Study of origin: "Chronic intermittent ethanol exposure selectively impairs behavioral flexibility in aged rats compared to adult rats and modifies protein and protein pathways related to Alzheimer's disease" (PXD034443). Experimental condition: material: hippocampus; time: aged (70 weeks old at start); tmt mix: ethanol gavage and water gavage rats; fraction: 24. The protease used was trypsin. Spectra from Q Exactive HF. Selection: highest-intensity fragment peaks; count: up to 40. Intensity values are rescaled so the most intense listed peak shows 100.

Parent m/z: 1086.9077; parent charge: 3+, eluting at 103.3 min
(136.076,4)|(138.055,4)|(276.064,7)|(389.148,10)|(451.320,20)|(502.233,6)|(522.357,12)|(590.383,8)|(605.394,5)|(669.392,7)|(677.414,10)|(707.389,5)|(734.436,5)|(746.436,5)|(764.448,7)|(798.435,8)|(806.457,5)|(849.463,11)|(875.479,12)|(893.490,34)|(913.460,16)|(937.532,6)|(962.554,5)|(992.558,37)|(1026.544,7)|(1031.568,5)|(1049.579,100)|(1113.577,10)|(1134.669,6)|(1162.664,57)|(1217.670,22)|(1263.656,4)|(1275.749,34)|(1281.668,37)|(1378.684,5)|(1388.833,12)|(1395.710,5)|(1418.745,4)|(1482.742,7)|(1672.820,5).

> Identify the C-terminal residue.
Lysine (K)

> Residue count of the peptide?
Number of residues: 25.

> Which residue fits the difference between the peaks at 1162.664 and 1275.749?
Subtraction gives 113.085, which matches the residue mass of leucine or isoleucine (L/I) (113.084).

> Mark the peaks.
451.320	y1 +K(tmtpro)
522.357	y2 +A
669.392	y3 +M(ox)
798.435	y4 +E
913.460	y5 +D
1026.544	y6 +L
1113.577	y7 +S
1281.668	y9 +PA
1395.710	y10 +N
1482.742	y11 +S
590.383	b3 +(tmtpro)-ATL
677.414	b4 +S
764.448	b5 +S
893.490	b6 +E
992.558	b7 +V
1049.579	b8 +G
1162.664	b9 +I
1275.749	b10 +I
1388.833	b11 +I
605.394	y3-CH4SO
734.436	y4-CH4SO
849.463	y5-CH4SO
962.554	y6-CH4SO
1217.670	y9-CH4SO
1263.656	y9-H2O
1378.684	y10-NH3
1418.745	y11-CH4SO
746.436	b5-H2O
875.479	b6-H2O
1031.568	b8-H2O
1134.669	a9
276.064	internal C(cam)D
389.148	internal IC(cam)D
502.233	internal IIC(cam)D

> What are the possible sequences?
(tmtpro)-ATLSSEVGIIIC(cam)DISNPASLDEM(ox)AK(tmtpro)
Match confidence: very strong
Other contenders: none in contention